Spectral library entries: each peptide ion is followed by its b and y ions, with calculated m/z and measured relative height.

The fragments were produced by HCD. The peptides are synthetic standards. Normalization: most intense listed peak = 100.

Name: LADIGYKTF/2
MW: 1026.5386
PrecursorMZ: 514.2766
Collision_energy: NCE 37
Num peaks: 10
166.086 89 y(1)
185.128 86 b(2)
267.134 16 y(2)
300.155 100 b(3)
395.229 63 y(3)
558.292 13 y(4)
615.314 37 y(5)
728.398 13 y(6)
843.425 16 y(7)
914.462 9 y(8)

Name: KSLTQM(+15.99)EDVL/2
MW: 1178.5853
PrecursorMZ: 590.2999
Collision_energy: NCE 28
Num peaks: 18
132.102 43 y(1)
216.134 3 b(2)
231.170 19 y(2)
279.666 1 b(5)++
329.218 13 b(3)
346.197 1 y(3)
353.184 6 b(6)++
417.705 9 b(7)++
430.266 11 b(4)
475.218 61 b(8)++
524.753 7 b(9)++
558.325 13 b(5)
705.360 12 b(6)
750.334 1 y(6)
834.403 12 b(7)
851.382 1 y(7)
949.430 100 b(8)
1048.498 46 b(9)

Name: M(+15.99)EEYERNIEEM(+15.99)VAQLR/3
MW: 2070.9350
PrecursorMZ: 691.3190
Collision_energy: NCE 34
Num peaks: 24
175.119 47 y(1)
277.085 54 b(2)
288.203 17 y(2)
406.128 35 b(3)
416.262 28 y(3)
427.671 3 b(6)++
484.693 20 b(7)++
487.299 100 y(4)
541.235 3 b(8)++
586.367 69 y(5)
605.756 8 b(9)++
687.862 11 y(11)++
733.403 26 y(6)
752.383 20 y(12)++
833.914 41 y(13)++
854.335 3 b(6)
862.445 29 y(7)
898.436 34 y(14)++
962.957 13 y(15)++
991.488 20 y(8)
1081.462 8 b(8)
1210.505 8 b(9)
1218.615 3 y(10)
1339.547 4 b(10)

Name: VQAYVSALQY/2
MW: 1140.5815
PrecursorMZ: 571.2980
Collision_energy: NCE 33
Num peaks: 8
182.081 100 y(1)
228.134 45 b(2)
299.171 47 b(3)
310.140 35 y(2)
423.224 10 y(3)
462.235 32 b(4)
561.303 15 b(5)
719.372 47 b(7)

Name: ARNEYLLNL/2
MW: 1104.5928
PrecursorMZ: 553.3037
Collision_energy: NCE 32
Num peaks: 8
132.102 18 y(1)
246.145 25 y(2)
374.193 4 b(6)++
471.231 17 b(4)
634.294 43 b(5)
747.378 100 b(6)
860.462 60 b(7)
974.505 19 b(8)

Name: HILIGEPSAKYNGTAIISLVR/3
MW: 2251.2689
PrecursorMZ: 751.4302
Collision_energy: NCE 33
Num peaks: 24
175.119 32 y(1)
251.150 100 b(2)
364.234 31 b(3)
474.303 7 y(4)
477.318 14 b(4)
587.388 16 y(5)
663.382 41 b(6)
667.893 7 y(12)++
700.472 17 y(6)
703.412 4 y(13)++
771.509 18 y(7)
795.454 48 y(15)++
872.556 13 y(8)
888.486 15 y(17)++
918.504 16 b(9)
929.578 36 y(9)
945.028 5 y(18)++
1001.570 52 y(19)++
1043.621 52 y(10)
1058.112 5 y(20)++
1206.684 57 y(11)
1334.779 7 y(12)
1405.816 5 y(13)
1589.901 6 y(15)